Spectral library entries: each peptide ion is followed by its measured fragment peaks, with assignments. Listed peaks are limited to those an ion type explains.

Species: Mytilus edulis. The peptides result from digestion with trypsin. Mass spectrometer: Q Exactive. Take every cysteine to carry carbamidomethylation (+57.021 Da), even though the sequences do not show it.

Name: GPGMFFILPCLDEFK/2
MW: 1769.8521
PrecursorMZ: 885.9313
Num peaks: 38
127.086 94 a2
129.102 98 y1-H2O
130.086 33 y1-NH3
147.112 89 y1
155.081 169 b2
183.148 88 LP-CO internal
211.143 35 LP internal
212.102 305 b3
258.089 132 PC internal
279.117 30 MF internal
286.121 70 PGM internal
294.181 88 y2
295.143 87 FF internal
343.143 95 b4
371.174 107 LPC internal
389.147 31 CLD internal
408.228 39 FFI internal
423.224 36 y3
462.216 107 a5
486.201 282 PCLD internal
490.212 39 b5
538.247 122 y4
609.285 31 a6
615.239 150 PCLDE internal
637.279 74 b6
651.331 87 y5
722.369 68 a7
750.361 59 b7
762.311 84 PCLDEF internal
811.362 64 y6
890.405 68 y7-H2O
908.415 999 y7
1021.497 330 y8
1134.585 202 y9
1281.658 140 y10
1282.655 207 y10 M+1
1428.715 143 y11
1429.717 168 y11 M+1
P(correct): 0.99

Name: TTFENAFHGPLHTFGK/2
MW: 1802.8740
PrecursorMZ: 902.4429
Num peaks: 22
129.102 635 y1-H2O
130.085 210 y1-NH3
147.112 181 y1
185.092 265 b2-H2O
186.122 105 y2-H2O
203.102 155 b2
204.134 204 y2
211.142 142 PL internal
277.120 166 FE internal
315.127 137 ENA internal
332.158 270 b3-H2O
351.201 288 y3
452.246 534 y4
461.201 160 b4-H2O
571.298 203 y5-H2O
589.304 536 y5
829.399 179 b15++
856.470 999 y8
948.434 154 b8
993.524 639 y9
1187.579 264 a11
1215.565 251 b11
P(correct): 0.99

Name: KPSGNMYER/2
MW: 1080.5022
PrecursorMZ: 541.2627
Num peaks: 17
84.045 102 Imm-E-H2O
84.081 999 Imm-K-NH3
87.056 24 Imm-N
101.107 61 a1
102.055 77 Imm-E
112.087 46 Imm-R-NH3
136.076 98 Imm-Y
158.092 16 y1-NH3
175.119 202 y1
226.154 47 b2
356.154 16 PSGN internal
477.215 190 y8++
769.330 78 y6
838.343 23 y7-H2O
856.364 221 y7
935.403 18 y8-H2O
953.414 322 y8
P(correct): 0.90

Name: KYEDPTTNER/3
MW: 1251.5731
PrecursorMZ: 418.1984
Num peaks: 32
88.039 63 Imm-D
101.107 57 a1
102.055 98 Imm-E
112.087 63 Imm-R-NH3
136.075 781 Imm-Y
158.092 93 y1-NH3
171.112 109 PT-CO internal
175.118 569 y1
181.096 61 PT-H2O internal
199.107 121 PT internal
216.097 68 TN internal
265.117 287 YE-CO internal
275.137 65 b2-NH3
286.148 57 y2-H2O
287.134 87 y2-NH3
292.164 64 b2
293.112 111 YE internal
304.160 156 y2
401.176 199 y3-NH3
403.195 83 b3-H2O
404.184 67 b3-NH3
408.138 160 YED internal
421.208 208 b3
502.228 76 y4-NH3
518.222 91 b4-H2O
519.253 999 y4
536.234 790 b4
602.284 57 y5-H2O
620.299 172 y5
699.339 271 y6-H2O
716.321 74 b6-H2O
814.367 70 y7-H2O
P(correct): 0.99

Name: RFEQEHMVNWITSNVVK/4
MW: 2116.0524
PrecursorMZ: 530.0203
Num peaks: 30
147.112 72 y1
159.091 409 Imm-W
186.123 61 VN-CO internal
202.082 83 SN internal
214.118 60 VN internal
246.180 126 y2
285.119 49 TSN-H2O internal
303.129 222 TSN internal
345.158 35 MVN internal
345.248 42 y3
400.194 364 VNW internal
402.197 260 TSNV internal
405.680 45 b6-NH3++
414.192 999 b6++
433.216 78 b3
459.291 54 y4
479.712 431 b7++
546.324 149 y5
561.277 102 b4
586.268 617 b9++
647.371 921 y6
662.324 126 a5
679.306 89 b10++
690.318 467 b5
760.458 54 y7
799.381 43 a6
827.378 343 b6
958.418 84 b7
1057.491 65 b8
1171.528 122 b9
P(correct): 0.99

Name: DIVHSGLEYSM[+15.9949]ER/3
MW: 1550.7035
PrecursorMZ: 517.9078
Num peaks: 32
110.071 328 Imm-H
136.075 999 Imm-Y
158.092 50 y1-NH3
175.118 220 y1
201.122 626 a2
225.097 138 HS internal
229.117 120 b2
237.134 220 VH internal
282.119 95 HSG internal
304.159 88 y2
310.176 75 b3-H2O
387.198 145 y3-CH4SO
395.202 86 HSGL internal
437.248 67 a4
451.196 189 y3
465.245 186 b4
474.228 647 y4-CH4SO
538.227 613 y4
552.276 108 b5
591.286 235 b6-H2O
609.295 404 b6
637.291 651 y5-CH4SO
694.384 137 a7
701.289 329 y5
704.363 55 b7-H2O
722.380 264 b7
766.333 134 y6-CH4SO
830.332 65 y6
851.421 278 b8
936.441 49 y8-CH4SO
1023.472 147 y9-CH4SO
1087.467 80 y9
P(correct): 0.99